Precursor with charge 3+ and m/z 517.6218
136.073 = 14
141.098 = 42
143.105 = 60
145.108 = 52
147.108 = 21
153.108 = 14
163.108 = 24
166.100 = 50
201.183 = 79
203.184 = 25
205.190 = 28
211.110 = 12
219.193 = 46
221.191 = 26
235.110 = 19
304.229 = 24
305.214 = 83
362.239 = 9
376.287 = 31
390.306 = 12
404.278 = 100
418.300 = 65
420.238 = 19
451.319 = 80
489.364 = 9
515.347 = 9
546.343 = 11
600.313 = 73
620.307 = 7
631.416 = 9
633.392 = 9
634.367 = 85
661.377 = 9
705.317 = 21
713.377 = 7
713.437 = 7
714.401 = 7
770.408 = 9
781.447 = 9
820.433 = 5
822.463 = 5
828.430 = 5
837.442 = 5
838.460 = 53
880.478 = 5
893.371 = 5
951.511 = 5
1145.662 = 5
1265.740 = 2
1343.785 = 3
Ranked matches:
1) (itraq8)-ITDFGLC(mmts)K(itraq8) (50%)
2) (itraq8)-LTDFGLC(mmts)K(itraq8) (50%)
The sequence fits with Ile and with Leu.
Measured neutral mass: 1549.844 Da
Annotation for the leading candidate:
ion	m/z
whole tag	305.214
a1	390.306
b1	418.300
y1	451.319
y2	600.313
b3	634.367
y4	770.408
b4	781.447
b5	838.460

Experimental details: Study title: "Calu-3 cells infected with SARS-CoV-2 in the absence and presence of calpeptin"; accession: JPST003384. Origin (species): Homo sapiens. Protease for the digest: trypsin. The measurements were made on TripleTOF 5600.